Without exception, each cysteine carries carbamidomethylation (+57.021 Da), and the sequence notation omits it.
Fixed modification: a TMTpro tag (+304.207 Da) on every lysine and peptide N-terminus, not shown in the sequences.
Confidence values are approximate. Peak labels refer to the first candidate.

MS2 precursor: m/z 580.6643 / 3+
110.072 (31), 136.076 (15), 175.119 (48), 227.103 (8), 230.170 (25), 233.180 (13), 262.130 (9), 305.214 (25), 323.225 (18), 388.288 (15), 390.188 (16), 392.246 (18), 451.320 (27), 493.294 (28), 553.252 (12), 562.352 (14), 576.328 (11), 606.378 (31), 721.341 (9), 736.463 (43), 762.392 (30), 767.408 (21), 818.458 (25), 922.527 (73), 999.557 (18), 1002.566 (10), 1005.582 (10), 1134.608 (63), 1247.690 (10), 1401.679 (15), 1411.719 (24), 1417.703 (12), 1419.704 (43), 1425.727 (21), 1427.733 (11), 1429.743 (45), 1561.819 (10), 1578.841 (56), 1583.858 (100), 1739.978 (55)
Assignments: y1+ +R 175.119; y3+ +KE 736.463; y5+ +AD 922.527; y7+ +PD 1134.608; y8+ +L 1247.690; b1+ +S 392.246; b2+ +T 493.294; b3+ +L 606.378; b5+ +PD 818.458; precursor+ 1739.978; whole tag 305.214
Proposed peptides:
  STLPDADKER	99%
Modified residues: only the fixed ones
Calculated mass: 1738.9711 Da
Backbone bonds with an ion: 6 of 9
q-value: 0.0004
From protein: Alpha-actinin-4 (ACTN4, A0A9F5IVS1)
Residues: 444-453
Protein's organism: Python bivittatus
Precursor neutral mass: 1738.971 Da
Order not fixed by the main ion series: P4-D5, A6-D7, K8-E9

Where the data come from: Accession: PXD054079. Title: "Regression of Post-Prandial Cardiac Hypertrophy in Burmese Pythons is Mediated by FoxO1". The sample under study is from Python bivittatus. Experimental condition: material: heart ventricle tissue; mixed: pooled feeding timepoints (TMT multiplex). Proteins were digested with trypsin. The experiment used Q Exactive HF-X as its mass spectrometer. Charge deconvolution was applied to those fragments whose charge was readable.